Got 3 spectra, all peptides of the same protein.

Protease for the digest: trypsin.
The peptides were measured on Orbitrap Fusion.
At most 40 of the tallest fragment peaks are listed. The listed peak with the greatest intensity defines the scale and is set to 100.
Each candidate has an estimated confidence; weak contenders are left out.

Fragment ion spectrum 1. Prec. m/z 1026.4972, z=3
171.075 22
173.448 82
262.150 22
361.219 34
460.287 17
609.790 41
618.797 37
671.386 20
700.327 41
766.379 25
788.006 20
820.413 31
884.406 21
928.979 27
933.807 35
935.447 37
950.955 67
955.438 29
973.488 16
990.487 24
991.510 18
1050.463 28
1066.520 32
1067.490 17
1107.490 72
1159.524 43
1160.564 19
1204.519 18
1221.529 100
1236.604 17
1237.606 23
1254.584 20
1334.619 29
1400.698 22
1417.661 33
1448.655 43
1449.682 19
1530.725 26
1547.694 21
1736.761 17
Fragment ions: y2 = 262.150 | y3 = 361.219 | y4 = 460.287 | b12-H2O++ = 618.797 | b13-H2O++ = 700.327 | y8 = 820.413 | b17++ = 928.979 | y9 = 935.447 | y10 = 1050.463 | b10 = 1066.520 | y11 = 1107.490 | y12-NH3 = 1204.519 | y12 = 1221.529 | b12-H2O = 1236.604 | b12-H2O 13C = 1237.606 | b12 = 1254.584 | y13 = 1334.619 | b13 = 1417.661 | y14 = 1448.655 | b14 = 1530.725
Assignment: LLTHGTQDAESTYIVNLNGDDSSADVVSR 99%

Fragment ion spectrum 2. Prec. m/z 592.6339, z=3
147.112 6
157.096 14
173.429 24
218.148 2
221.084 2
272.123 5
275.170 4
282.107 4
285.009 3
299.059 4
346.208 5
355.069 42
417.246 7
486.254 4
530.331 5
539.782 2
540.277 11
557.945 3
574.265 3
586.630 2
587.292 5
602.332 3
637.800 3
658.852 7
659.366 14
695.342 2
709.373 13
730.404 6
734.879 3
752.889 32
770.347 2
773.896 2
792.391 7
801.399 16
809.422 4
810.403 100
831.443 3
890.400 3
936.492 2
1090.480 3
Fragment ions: y1 = 147.112 | b2 = 157.096 | y2 = 218.148 | b3 = 272.123 | y3 = 275.170 | y4 = 346.208 | y5 = 417.246 | y6 = 530.331 | p-H2O+++ = 586.630 | y13++ = 658.852 | y7 = 659.366 | y14++ = 709.373 | y8 = 730.404 | y15++ = 752.889 | y16-H2O++ = 801.399 | y16++ = 810.403 | y9 = 831.443
Assignment: GVDSTNRTNTAELAAGAK 99%

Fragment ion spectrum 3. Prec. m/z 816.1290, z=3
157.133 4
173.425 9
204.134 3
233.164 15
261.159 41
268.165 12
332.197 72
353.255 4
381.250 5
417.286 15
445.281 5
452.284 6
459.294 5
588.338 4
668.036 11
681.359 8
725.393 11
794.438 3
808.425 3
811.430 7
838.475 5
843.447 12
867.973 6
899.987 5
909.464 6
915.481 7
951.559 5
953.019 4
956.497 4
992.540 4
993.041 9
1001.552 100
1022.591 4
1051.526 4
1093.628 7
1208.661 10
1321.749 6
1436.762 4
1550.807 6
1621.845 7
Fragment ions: y2 = 204.134 | a2 = 233.164 | b2 = 261.159 | internal IPG = 268.165 | b3 = 332.197 | internal IPGL = 381.250 | a4 = 417.286 | b4 = 445.281 | internal PGLIA = 452.284 | y5 = 459.294 | y6 = 588.338 | y7 = 725.393 | y16++ = 811.430 | y8 = 838.475 | y17++ = 867.973 | y9 = 951.559 | y19++ = 953.019 | y20-H2O++ = 992.540 | y20-NH3++ = 993.041 | y20++ = 1001.552 | y10 = 1022.591 | y11 = 1093.628 | y12 = 1208.661 | y13 = 1321.749 | y14 = 1436.762 | y15 = 1550.807 | y16 = 1621.845
Assignment: IFAIPGLIANDIDAALIHEAAIGK 99%

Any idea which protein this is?
SufD family Fe-S cluster assembly protein (WMQ36_14635, A0ABV1D885, Enterocloster hominis).

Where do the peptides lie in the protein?
GVDSTNRTNTAELAAGAK (165-182), LLTHGTQDAESTYIVNLNGDDSSADVVSR (189-217), IFAIPGLIANDIDAALIHEAAIGK (254-277).

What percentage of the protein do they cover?
In residues: 71 of 306, or 23%.